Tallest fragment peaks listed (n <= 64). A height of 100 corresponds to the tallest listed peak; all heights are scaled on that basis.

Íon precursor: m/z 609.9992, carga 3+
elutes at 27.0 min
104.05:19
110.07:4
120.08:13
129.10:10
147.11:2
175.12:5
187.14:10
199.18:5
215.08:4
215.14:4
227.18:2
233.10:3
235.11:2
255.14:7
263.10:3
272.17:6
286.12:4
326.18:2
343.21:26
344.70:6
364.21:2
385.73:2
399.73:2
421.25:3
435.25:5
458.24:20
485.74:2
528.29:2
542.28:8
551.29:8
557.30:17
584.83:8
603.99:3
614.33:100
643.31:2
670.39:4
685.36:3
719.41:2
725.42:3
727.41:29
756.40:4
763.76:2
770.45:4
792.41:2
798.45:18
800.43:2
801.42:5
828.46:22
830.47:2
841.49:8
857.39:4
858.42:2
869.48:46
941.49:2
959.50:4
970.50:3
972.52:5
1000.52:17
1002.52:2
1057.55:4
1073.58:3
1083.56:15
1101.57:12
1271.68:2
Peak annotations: 175.12 (y1); 272.17 (y2); 343.21 (y3); 458.24 (y4); 557.30 (y5); 614.33 (y6); 828.46 (y8); 959.50 (y9); 227.18 (b2); 670.39 (b6); 727.41 (b7); 364.21 (b7 2+); 798.45 (b8); 399.73 (b8 2+); 869.48 (b9); 435.25 (b9 2+); 1000.52 (b10); 1101.57 (b11); 551.29 (b11 2+); 1271.68 (b13); 255.14 (y2-NH3); 326.18 (y3-NH3); 941.49 (y9-H2O); 792.41 (y16-H2O 2+); 1083.56 (b11-H2O); 542.28 (b11-H2O 2+); 199.18 (a2); 770.45 (a8); 841.49 (a9); 972.52 (a10); 1073.58 (a11); 603.99 (p-H2O 3+); 187.14 (int TL-CO); 215.08 (int MT-H2O); 215.14 (int TL); 233.10 (int MT); 104.05 (Imm-M)
Rank 1: LLSRAEGAAMTLGVDAPR [high]
Monoisotopic mass: 1826.9673 Da
Intensity explained: 82%
Bond coverage: 13 of 17
From protein: Uncharacterized protein (Amuc_1717, B2UMH9)
Residues: 341-358
Order not fixed by the main ion series: S3-E6

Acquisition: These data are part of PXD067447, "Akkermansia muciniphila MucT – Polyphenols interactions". Organism of origin: Akkermansia muciniphila ATCC BAA-835. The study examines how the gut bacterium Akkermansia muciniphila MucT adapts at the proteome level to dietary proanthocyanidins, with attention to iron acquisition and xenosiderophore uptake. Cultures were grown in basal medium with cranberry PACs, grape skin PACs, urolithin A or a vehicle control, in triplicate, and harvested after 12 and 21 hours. Sample details: strain: MucT (ATCC BAA-835); material: cells; medium: basal medium; treatment: vehicle control; time: 12 h. Peptides were generated by digestion with trypsin. Fragmentation: HCD; instrument: Orbitrap Exploris 480.